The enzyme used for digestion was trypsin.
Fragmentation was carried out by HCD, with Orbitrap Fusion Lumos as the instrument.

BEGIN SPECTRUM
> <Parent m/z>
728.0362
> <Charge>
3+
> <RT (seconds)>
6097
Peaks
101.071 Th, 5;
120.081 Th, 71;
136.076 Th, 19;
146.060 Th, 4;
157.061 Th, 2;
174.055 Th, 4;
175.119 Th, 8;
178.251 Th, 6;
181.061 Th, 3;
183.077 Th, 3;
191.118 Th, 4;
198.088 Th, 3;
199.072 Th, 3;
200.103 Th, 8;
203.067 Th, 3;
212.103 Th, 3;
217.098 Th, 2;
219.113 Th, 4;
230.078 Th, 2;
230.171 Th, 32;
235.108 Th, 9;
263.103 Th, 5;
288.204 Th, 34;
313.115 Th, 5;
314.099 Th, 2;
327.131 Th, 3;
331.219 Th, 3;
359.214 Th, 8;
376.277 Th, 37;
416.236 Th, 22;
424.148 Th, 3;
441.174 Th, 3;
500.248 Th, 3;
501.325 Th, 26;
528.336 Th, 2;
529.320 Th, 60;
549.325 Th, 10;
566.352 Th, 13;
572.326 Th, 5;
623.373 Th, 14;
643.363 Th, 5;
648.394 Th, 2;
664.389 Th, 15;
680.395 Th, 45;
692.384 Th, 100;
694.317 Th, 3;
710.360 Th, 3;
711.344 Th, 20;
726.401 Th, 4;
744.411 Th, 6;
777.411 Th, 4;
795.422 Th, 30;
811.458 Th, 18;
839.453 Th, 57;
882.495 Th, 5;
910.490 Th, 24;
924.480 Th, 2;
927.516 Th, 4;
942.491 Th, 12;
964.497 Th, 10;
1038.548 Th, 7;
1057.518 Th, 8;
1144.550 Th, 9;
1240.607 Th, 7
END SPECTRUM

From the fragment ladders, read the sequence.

Precursor at m/z 728.0362 and 3+, hence neutral mass 2181.087 Da.

From a start of water plus a proton (19.018), the y ions read from the C-terminal end:
y1 376.277: +357.259 = K(+229.16)
y2 566.352: +190.075 = W(+3.99)
y3 623.373: +57.021 = G
y4 680.395: +57.022 = G
y5 795.422: +115.027 = D
y6 942.491: +147.069 = F
y7 1057.518: +115.027 = D
y8 1144.550: +87.032 = S
Taking the last y ion from MH+ leaves 1037.54 = a gap, left open

Take a proton (1.007) as the start and read the b series from the N-terminus:
b1 359.214: +358.207 = E with the terminal +229.16
b2 416.236: +57.022 = G
b3 529.320: +113.084 = L/I
b4 692.384: +163.064 = Y
b5 839.453: +147.069 = F
b6 910.490: +71.037 = A
b7 1038.548: +128.058 = Q
b9 1240.607: +202.059 = possibly A + M, or D + S

The peptide that matches is (+229.16)-EGIYFAQSDFDGGW(+3.99)K(+229.16), with a calculated mass of 2181.078 Da. The masses do not tell L from I, so that choice is not read from the ladders.

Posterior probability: 90%
Marked peaks: 101.071 [immonium Q], 120.081 [immonium F], 136.076 [immonium Y], 191.118 [internal-FA-CO], 200.103 [internal-AQ], 203.067 [internal-SD], 219.113 [internal-FA], 230.078 [internal-DGG], 230.171 [tag ion], 235.108 [internal-DF-CO], 263.103 [internal-DF], 331.219 [a1], 359.214 [b1], 376.277 [y1], 416.236 [b2], 501.325 [a3], 529.320 [b3], 549.325 [y2-NH3], 566.352 [y2], 623.373 [y3], 664.389 [a4], 680.395 [y4], 692.384 [b4], 777.411 [y5-H2O], 795.422 [y5], 811.458 [a5], 839.453 [b5], 882.495 [a6], 910.490 [b6], 924.480 [y6-H2O], 942.491 [y6], 1038.548 [b7], 1057.518 [y7], 1144.550 [y8], 1240.607 [b9]